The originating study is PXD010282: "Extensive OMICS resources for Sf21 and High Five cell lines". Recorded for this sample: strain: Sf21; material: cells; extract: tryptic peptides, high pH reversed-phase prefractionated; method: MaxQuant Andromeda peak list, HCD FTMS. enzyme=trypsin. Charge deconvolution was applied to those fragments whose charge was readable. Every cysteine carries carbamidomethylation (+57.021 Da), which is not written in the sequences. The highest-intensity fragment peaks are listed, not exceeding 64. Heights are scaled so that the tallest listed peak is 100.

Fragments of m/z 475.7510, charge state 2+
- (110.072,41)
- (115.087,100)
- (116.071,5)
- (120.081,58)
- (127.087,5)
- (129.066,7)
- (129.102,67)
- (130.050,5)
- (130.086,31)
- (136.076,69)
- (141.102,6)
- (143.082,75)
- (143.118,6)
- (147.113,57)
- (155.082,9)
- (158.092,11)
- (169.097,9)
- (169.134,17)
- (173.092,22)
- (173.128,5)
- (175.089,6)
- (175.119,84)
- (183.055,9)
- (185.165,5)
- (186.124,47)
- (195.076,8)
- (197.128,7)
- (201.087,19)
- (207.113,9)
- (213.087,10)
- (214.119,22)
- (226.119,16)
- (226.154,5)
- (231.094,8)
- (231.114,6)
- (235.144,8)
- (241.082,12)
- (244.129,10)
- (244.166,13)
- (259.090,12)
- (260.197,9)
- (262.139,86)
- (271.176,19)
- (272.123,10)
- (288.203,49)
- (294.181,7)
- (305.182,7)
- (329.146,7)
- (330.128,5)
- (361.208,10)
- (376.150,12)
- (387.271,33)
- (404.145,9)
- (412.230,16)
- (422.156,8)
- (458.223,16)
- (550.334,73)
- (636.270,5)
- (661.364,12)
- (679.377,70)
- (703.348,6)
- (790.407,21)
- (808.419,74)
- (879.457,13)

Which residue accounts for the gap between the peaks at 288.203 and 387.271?
The difference is 99.068, which corresponds to valine (V), residue mass 99.068.

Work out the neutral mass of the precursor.
Neutral mass = 2 × (m/z − 1.00728) = 949.487 Da.

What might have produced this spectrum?
AAEEYVLR
How sure: near certain

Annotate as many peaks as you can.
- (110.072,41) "unassigned"
- (115.087,100) "a2"
- (116.071,5) "unassigned"
- (120.081,58) "unassigned"
- (127.087,5) "unassigned"
- (129.066,7) "unassigned"
- (129.102,67) "unassigned"
- (130.050,5) "unassigned"
- (130.086,31) "unassigned"
- (136.076,69) "immonium Y"
- (141.102,6) "unassigned"
- (143.082,75) "b2"
- (143.118,6) "unassigned"
- (147.113,57) "unassigned"
- (155.082,9) "unassigned"
- (158.092,11) "y1-NH3"
- (169.097,9) "unassigned"
- (169.134,17) "unassigned"
- (173.092,22) "int(AE-CO)"
- (173.128,5) "unassigned"
- (175.089,6) "unassigned"
- (175.119,84) "y1"
- (183.055,9) "unassigned"
- (185.165,5) "unassigned"
- (186.124,47) "unassigned"
- (195.076,8) "unassigned"
- (197.128,7) "unassigned"
- (201.087,19) "int(AE)"
- (207.113,9) "unassigned"
- (213.087,10) "unassigned"
- (214.119,22) "unassigned"
- (226.119,16) "unassigned"
- (226.154,5) "unassigned"
- (231.094,8) "unassigned"
- (231.114,6) "unassigned"
- (235.144,8) "unassigned"
- (241.082,12) "unassigned"
- (244.129,10) "a3"
- (244.166,13) "unassigned"
- (259.090,12) "unassigned"
- (260.197,9) "unassigned"
- (262.139,86) "unassigned"
- (271.176,19) "y2-NH3"
- (272.123,10) "b3"
- (288.203,49) "y2"
- (294.181,7) "unassigned"
- (305.182,7) "unassigned"
- (329.146,7) "unassigned"
- (330.128,5) "int(AEE)"
- (361.208,10) "unassigned"
- (376.150,12) "unassigned"
- (387.271,33) "y3"
- (404.145,9) "int(EEY-H2O)"
- (412.230,16) "unassigned"
- (422.156,8) "int(EEY)"
- (458.223,16) "unassigned"
- (550.334,73) "y4"
- (636.270,5) "unassigned"
- (661.364,12) "y5-H2O"
- (679.377,70) "y5"
- (703.348,6) "unassigned"
- (790.407,21) "y6-H2O"
- (808.419,74) "y6"
- (879.457,13) "y7"

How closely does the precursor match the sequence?
Error in ppm: +0.6 (calculated m/z 475.7507).